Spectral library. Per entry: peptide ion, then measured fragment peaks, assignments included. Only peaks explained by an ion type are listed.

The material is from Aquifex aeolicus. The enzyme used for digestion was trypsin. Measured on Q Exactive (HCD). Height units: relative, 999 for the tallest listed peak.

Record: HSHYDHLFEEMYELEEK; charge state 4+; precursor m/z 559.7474
215.139 207 internal-EL-28
225.098 172 b2
243.134 200 internal-EL
249.123 196 internal-FE-28
258.144 340 y2-18
259.092 153 internal-EE
276.155 286 y2
277.118 150 internal-FE
293.112 156 internal-YE
387.188 238 y3-18
389.157 418 b6(2+)
405.197 192 y3
406.159 126 internal-FEE
445.699 347 b7(2+)
518.281 498 y4
583.754 670 b9(2+)
629.311 241 y5-18
639.266 223 b10-18(2+)
647.325 601 y5
648.271 999 b10(2+)
713.799 175 b11(2+)
777.312 163 b6
810.388 582 y6
890.393 166 b7
Confidence: near certain, 99%

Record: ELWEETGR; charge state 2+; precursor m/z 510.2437
159.092 897 imm W
175.120 59 y1
215.139 799 a2
225.123 66 b2-18
232.140 91 y2
243.134 110 b2
288.133 40 internal-WE-28
316.130 88 internal-WE
333.188 297 y3
380.666 298 y6-17(2+)
389.180 59 y6(2+)
411.202 105 b3-18
462.231 597 y4
573.263 173 y5-18
591.273 997 y5
760.324 42 y6-17
777.352 999 y6
890.431 24 y7
Confidence: near certain, 99%

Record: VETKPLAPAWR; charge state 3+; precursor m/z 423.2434
157.133 41 internal-LA-28
159.091 49 imm W
169.097 33 internal-AP
175.119 175 y1
183.149 102 internal-PL-28
185.129 52 internal-LA
201.123 617 a2
211.108 52 b2-18
211.144 104 internal-PL
212.139 46 internal-TK-18
229.118 264 b2
230.150 113 internal-TK
258.124 35 internal-AW
265.147 420 y4(2+)
282.181 133 internal-PLA
312.155 92 b3-18
344.171 48 y2-17
361.197 157 y2
379.235 47 internal-PLAP
405.734 152 y7(2+)
410.276 59 internal-KPLA
432.235 351 y3
469.781 63 y8(2+)
512.259 85 y4-17
529.288 999 y4
575.821 74 y10-18(2+)
584.828 37 y10(2+)
600.325 219 y5
668.394 43 b6
713.410 101 y6
739.436 42 b7
810.461 843 y7
Confidence: near certain, 99%

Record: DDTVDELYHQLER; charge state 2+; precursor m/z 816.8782
173.128 116 internal-TV-28
175.119 307 y1
201.124 85 internal-TV
203.066 63 a2
231.061 339 b2
245.077 112 internal-DE
304.114 107 a3
304.160 118 y2
314.098 470 b3-18
316.148 100 internal-DTV
332.108 580 b3
358.162 65 internal-DEL
413.166 191 b4-18
417.246 215 y3
431.177 77 b4
528.196 59 b5-18
535.277 90 y8-18(2+)
544.280 106 y8(2+)
545.304 340 y4
546.208 103 b5
601.794 152 y9(2+)
651.328 112 y10(2+)
657.235 118 b6-18
675.246 129 b6
682.363 716 y5
701.852 207 y11(2+)
759.368 58 y12(2+)
759.865 77 y12(2+)+i
770.318 58 b7-18
788.334 55 b7
807.877 125 p-18(2+)
808.373 180 p-17(2+)
845.425 848 y6
958.510 446 y7
1069.537 57 y8-18
1087.551 330 y8
1185.558 83 y9-17
1202.580 999 y9
1301.646 177 y10
Confidence: near certain, 99%